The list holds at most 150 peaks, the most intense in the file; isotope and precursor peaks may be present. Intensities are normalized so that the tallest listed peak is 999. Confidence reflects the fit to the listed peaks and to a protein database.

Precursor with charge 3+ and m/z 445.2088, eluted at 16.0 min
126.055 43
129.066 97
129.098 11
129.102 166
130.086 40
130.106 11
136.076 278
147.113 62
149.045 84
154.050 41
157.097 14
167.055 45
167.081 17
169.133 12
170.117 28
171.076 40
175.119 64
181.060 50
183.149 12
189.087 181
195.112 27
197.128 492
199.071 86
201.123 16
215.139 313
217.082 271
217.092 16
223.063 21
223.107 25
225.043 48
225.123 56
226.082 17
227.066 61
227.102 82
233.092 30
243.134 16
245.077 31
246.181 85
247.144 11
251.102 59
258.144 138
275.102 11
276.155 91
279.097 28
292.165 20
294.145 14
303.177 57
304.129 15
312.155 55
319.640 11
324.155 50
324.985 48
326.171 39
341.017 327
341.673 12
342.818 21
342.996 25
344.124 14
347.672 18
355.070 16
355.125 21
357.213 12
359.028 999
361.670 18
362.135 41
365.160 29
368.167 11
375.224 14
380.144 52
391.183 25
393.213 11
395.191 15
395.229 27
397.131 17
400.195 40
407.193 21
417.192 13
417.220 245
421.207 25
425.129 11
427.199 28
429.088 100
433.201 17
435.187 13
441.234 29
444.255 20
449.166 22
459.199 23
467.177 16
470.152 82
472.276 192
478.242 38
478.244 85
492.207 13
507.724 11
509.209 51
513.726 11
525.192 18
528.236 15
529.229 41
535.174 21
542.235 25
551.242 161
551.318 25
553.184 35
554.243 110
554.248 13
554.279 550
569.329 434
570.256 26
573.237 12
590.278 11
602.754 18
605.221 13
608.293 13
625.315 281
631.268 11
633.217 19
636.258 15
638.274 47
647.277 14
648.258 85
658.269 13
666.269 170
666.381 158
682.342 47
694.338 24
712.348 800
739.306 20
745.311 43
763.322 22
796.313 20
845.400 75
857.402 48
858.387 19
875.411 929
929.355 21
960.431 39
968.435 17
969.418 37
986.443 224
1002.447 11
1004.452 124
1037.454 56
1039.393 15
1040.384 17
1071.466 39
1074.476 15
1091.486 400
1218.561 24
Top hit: EISEYSAHNQR
Confidence in the match: near certain
Molecular formula: C55H84N18O21
Precursor mass error: -1.0 ppm
Share of listed intensity explained: 45%
Bonds covered: 9 of 10
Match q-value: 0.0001
From protein: GTP cyclohydrolase FolE2 (folE2, Q99W43)
Stretches of unproven order: E1-I2
Annotation:
m/z 136.076: immonium Y
m/z 175.119: y1
m/z 189.087: int(SE-CO)
m/z 199.071: int(SE-H2O)
m/z 201.123: int(IS)
m/z 215.139: a2
m/z 217.082: int(SE)
m/z 223.107: int(YS-CO)
m/z 225.123: b2-H2O
m/z 233.092: int(YS-H2O)
m/z 243.134: b2
m/z 251.102: int(YS)
m/z 303.177: y2
m/z 312.155: b3-H2O
m/z 347.672: y6-H2O++
m/z 362.135: int(SEY-H2O)
m/z 380.144: int(SEY)
m/z 400.195: y3-NH3
m/z 417.220: y3
m/z 459.199: b8++
m/z 467.177: int(SEYS)
m/z 554.279: y4
m/z 608.293: y5-NH3
m/z 625.315: y5
m/z 694.338: y6-H2O
m/z 712.348: y6
m/z 857.402: y7-H2O
m/z 858.387: y7-NH3
m/z 875.411: y7
m/z 986.443: y8-H2O
m/z 1004.452: y8
m/z 1091.486: y9

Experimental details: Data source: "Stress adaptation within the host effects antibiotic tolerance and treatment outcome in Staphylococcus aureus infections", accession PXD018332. Source species: Staphylococcus aureus. The sample: extract: insoluble protein fraction, trypsin digest. Digest: trypsin. Run on Q Exactive.